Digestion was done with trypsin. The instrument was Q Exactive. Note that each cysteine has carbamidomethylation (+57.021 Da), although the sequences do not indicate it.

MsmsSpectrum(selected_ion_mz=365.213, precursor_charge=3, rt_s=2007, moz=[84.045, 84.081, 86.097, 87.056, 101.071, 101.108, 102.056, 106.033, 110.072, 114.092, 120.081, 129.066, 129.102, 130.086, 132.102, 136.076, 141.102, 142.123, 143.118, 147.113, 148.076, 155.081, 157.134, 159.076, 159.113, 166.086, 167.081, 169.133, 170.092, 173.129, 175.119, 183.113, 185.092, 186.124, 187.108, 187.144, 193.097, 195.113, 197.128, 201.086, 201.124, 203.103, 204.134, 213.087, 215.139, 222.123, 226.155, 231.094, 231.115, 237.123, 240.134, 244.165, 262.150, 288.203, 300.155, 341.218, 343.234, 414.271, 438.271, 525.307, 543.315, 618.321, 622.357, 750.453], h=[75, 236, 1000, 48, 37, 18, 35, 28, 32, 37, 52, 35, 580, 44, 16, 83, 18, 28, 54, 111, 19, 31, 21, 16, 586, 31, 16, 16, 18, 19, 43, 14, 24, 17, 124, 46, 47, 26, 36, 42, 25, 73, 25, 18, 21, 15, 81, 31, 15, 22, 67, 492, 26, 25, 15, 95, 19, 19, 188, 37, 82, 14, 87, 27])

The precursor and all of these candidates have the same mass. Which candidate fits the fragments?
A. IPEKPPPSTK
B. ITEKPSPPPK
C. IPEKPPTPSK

B, namely ITEKPSPPPK. Matched b and y ions by option: 1 for A, 8 for B and 1 for C.

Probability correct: 0.99
Ion assignments:
  84.045 imm(E-18)
  84.081 imm(K-17)
  86.097 imm(L/I)
  101.108 imm(K)
  102.056 imm(E)
  129.102 y1-18
  130.086 y1-17
  147.113 y1
  167.081 int. PS-18
  185.092 int. PS
  187.144 a2
  195.113 int. PP
  197.128 b2-18
  215.139 b2
  226.155 y2-18
  244.165 y2
  341.218 y3
  438.271 y4
  525.307 y5
  622.357 y6
  750.453 y7